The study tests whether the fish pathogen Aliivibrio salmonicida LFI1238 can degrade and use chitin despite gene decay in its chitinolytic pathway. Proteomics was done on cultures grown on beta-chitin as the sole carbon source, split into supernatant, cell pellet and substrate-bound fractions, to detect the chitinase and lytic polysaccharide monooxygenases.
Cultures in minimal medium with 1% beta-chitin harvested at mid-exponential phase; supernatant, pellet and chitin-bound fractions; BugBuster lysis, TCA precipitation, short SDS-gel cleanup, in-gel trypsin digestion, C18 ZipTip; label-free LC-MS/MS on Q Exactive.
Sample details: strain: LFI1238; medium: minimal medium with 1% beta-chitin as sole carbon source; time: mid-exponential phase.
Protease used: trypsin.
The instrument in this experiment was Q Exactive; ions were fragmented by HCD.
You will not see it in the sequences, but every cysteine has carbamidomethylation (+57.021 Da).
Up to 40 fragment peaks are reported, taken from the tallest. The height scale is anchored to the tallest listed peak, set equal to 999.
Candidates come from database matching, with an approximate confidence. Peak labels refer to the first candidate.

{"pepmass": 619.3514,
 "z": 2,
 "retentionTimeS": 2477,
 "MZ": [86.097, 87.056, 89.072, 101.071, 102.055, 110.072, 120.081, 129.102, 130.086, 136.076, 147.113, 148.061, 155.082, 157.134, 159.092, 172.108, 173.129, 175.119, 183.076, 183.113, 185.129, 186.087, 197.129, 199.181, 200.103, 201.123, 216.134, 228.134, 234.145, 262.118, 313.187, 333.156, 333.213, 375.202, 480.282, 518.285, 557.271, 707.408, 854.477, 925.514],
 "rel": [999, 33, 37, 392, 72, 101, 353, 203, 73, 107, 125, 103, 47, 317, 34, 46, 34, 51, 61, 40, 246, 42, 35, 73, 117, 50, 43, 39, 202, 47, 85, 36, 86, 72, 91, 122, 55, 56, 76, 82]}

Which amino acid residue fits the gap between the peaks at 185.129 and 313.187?
The step is 128.058; glutamine (Q) has residue mass 128.059 and matches it.

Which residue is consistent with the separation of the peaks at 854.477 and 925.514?
Gap 71.037: alanine (A), residue mass 71.037.

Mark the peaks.
ion	m/z
y1	147.113
y2	234.145
y3	333.213
y4	480.282
y6	707.408
y7	854.477
y8	925.514
b2	185.129
b3	313.187
y1-H2O	129.102
y1-NH3	130.086
y2-H2O	216.134
y9-H2O++	518.285
a2	157.134
AQ-CO internal	172.108
AQ internal	200.103
NL internal	228.134
FN internal	262.118
AFN internal	333.156
FNL internal	375.202
immonium L/I	86.097
immonium N	87.056
immonium Q	101.071
immonium F	120.081

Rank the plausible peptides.
LAQAFNLFVSK [0.99]

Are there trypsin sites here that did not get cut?
No missed cleavages.

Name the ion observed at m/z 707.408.
The peak at m/z 707.408 comes from y6, that is, the last 6 residues (NLFVSK), charge 1+.

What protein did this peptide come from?
Methyl-accepting chemotaxis protein (VSAL_I2130, B6EI76), residues 253 to 263.